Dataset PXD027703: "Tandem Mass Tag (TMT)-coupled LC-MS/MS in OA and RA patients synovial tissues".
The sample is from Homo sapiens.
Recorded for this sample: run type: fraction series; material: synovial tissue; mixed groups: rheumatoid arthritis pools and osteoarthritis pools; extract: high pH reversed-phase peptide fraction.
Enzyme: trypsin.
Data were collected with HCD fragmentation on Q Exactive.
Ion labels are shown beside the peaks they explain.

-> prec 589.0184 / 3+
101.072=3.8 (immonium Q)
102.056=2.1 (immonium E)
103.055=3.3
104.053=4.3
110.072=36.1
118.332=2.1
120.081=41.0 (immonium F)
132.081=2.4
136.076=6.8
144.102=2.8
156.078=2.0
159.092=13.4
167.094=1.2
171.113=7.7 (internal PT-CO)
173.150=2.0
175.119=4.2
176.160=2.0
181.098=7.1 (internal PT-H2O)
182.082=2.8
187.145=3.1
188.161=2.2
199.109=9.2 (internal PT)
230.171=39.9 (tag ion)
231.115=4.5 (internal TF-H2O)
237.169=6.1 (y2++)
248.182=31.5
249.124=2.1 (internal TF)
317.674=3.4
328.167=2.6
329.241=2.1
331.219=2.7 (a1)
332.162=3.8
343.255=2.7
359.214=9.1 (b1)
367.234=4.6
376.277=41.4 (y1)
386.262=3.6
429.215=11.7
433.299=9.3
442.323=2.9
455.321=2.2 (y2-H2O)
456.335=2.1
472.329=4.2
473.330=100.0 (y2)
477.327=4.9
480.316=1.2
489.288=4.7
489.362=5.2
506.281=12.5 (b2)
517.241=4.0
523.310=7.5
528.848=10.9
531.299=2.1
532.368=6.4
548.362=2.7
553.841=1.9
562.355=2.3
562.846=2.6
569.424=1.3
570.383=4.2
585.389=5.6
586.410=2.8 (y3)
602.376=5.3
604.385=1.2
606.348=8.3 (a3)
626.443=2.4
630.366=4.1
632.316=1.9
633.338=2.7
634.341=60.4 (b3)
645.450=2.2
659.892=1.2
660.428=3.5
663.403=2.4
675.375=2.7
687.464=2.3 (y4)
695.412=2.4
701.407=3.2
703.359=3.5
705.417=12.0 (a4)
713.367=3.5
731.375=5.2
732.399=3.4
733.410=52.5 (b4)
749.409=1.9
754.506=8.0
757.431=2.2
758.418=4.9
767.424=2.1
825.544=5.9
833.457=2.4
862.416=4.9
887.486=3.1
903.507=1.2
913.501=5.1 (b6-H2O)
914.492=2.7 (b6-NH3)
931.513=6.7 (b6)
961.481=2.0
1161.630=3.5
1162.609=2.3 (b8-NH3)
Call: (+229.16)-EFQVPTFTIPK(+229.16)
Probability correct: 0.99
PTMs: a TMT 6/10/11-plex tag on the N-terminus and a TMT 6/10/11-plex tag on K11
Formula: C79[13C]8H135N15[15N]2O21
Share of listed intensity explained: 57%
Backbone bonds with an ion: 9 of 10
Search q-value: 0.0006
Protein match: Apolipoprotein B-100 (APOB, P04114)
Taxon: Homo sapiens
Stretches of unproven order: P5-T6